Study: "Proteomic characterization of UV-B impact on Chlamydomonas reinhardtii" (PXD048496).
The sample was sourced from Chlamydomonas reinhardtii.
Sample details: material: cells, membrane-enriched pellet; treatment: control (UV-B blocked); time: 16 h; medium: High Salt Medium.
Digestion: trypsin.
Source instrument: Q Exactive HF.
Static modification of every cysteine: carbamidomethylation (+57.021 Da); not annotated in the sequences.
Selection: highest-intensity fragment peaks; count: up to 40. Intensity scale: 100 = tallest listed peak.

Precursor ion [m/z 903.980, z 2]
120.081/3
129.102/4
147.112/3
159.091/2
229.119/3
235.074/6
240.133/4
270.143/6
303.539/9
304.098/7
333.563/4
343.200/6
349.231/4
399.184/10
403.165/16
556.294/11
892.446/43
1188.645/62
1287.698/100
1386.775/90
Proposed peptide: SM(+15.99)SVVVADTGELDLVKK
ID confidence: 90%
Mods: oxidation on M2
Elemental formula: C77H135N19O28S
Share of listed intensity explained: 74%
Bond coverage: 5 of 16
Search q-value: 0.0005
Organism: Chlamydomonas reinhardtii
Stretches of unproven order: S1-M2, S3-V4, A7-K16
Identified fragments: 129.102 y1-H2O, 147.112 y1, 229.119 LD internal, 235.074 b2, 304.098 b3-H2O, 403.165 b4-H2O, 1188.645 y11, 1287.698 y12, 1386.775 y13